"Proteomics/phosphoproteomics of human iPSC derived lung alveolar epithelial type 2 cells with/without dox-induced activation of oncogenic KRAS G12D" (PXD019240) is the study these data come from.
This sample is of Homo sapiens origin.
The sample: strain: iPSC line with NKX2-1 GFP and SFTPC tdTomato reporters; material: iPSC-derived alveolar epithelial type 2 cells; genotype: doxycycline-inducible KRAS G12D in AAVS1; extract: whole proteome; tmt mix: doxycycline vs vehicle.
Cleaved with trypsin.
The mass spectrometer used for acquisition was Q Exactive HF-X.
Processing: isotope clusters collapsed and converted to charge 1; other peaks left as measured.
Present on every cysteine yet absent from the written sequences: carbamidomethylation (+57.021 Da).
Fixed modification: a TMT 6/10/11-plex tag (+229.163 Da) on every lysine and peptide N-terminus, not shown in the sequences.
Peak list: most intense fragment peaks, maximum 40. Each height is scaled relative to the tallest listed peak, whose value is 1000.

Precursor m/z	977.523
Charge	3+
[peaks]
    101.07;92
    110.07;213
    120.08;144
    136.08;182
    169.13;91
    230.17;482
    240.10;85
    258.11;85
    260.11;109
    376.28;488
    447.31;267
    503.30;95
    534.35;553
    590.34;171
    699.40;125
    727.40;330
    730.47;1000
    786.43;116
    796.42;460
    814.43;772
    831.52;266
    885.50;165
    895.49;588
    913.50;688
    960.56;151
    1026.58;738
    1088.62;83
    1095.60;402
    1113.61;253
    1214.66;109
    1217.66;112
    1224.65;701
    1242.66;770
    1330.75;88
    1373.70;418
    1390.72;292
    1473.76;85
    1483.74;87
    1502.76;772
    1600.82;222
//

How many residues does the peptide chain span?
Length: 23 residues.

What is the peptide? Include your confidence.
1. SSVSHSVLSEMQVIEQETPVSAK - 0.99

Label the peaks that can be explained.
ion	m/z
y5	730.47
b6	814.43
b10	1242.66
b8	1026.58
b10-H2O	1224.65
b7	913.50
b7-H2O	895.49
y3	534.35
y1	376.28
tag ion	230.17
b6-H2O	796.42
b11	1373.70
b9-H2O	1095.60
b5	727.40
y2	447.31
y6	831.52
b9	1113.61
b13	1600.82
immonium H	110.07
b4	590.34
a7	885.50
y7	960.56
a5	699.40
a6	786.43
y9	1217.66
internal MQ	260.11
a10	1214.66
b3	503.30
immonium Q	101.07
y10	1330.75
b12-H2O	1483.74
internal EQ	258.11
internal EQ-H2O	240.10
y8	1088.62

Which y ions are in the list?
y1, y2, y3, y5, y6, y7, y8, y9 and y10.

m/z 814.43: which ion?
m/z 814.43 is assigned as b6, that is, the first 6 residues (SSVSHS), charge 1+.